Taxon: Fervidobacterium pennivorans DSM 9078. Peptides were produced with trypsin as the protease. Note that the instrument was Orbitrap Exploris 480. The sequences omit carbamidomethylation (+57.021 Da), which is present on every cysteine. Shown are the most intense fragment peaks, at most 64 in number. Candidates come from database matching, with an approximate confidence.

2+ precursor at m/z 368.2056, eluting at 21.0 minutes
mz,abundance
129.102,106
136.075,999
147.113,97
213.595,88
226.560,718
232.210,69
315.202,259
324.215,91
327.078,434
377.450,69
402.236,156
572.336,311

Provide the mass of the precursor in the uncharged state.
Mass (neutral) 734.397 Da, computed as (m/z − 1.00728) × 2.

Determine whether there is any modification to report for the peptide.
No.

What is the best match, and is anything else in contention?
1. YGISPAK 0.98

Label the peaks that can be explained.
y1-H2O+ at 129.10, imm. Y at 136.08, y1+ at 147.11, y3+ at 315.20, y4+ at 402.24, y6+ at 572.34